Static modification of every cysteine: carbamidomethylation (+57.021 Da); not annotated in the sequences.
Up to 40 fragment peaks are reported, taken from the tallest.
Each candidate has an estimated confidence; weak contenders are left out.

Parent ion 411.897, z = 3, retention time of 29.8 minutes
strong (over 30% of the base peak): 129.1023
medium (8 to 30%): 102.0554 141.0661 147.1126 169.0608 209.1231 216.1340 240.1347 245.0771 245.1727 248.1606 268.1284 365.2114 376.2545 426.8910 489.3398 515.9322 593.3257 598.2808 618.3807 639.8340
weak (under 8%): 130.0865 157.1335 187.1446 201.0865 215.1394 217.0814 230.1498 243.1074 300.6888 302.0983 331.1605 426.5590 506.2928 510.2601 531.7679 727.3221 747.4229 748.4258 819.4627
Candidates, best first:
1. NQAITLSGSSKK | strong, 90%
Mods: none | Chemical formula: C51H92N16O19 | Calculated monoisotopic mass: 1232.6725 Da | Intensity explained: 32% | Backbone bonds with an ion: 4 of 11 | Protein: ABC transporter ATP-binding protein (BSQ49_00855, A0A3S6QRM8) | Location: 405-416
Interpreted peaks:
ion	m/z
y1+	147.11
y5+	506.29
y6+	593.33
b2+	243.11
y1-H2O+	129.10
y1-NH3+	130.09
y4-H2O++	216.13
b5-H2O+	510.26

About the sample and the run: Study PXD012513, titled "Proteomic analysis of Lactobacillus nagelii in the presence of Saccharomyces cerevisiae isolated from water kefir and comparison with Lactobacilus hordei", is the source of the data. Recorded for this sample: organism: Liquorilactobacillus hordei; strain: TMW 1.1822; material: whole culture cells; treatment: none (single culture); time: 10 hour; medium: water kefir medium. Proteins were subjected to digestion with trypsin. Acquisition: HCD on Q Exactive HF.